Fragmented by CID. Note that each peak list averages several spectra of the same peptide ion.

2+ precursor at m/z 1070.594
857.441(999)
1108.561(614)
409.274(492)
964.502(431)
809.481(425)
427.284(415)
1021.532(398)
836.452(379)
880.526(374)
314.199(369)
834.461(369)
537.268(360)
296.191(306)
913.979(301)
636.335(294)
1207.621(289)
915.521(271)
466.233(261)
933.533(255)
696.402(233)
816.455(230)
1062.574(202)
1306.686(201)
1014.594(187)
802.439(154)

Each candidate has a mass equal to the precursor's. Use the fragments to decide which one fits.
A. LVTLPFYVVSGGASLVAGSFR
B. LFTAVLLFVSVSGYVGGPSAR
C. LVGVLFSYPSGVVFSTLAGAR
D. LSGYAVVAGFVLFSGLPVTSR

LVTLPFYVVSGGASLVAGSFR (A). b and y ions matched in the spectrum: 15 for A, 0 for B, 1 for C and 1 for D.

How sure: 99%
Assigned peaks: y4 at 466.233, y5 at 537.268, y6 at 636.335, y8 at 836.452, y10 at 964.502, y11 at 1021.532, y12 at 1108.561, y13 at 1207.621, y14 at 1306.686, y17++ at 857.441, y18++ at 913.979, b3 at 314.199, b4 at 427.284, b7 at 834.461, b8 at 933.533, b3-H2O at 296.191, b4-H2O at 409.274, b7-H2O at 816.455, b8-H2O at 915.521, b9-H2O at 1014.594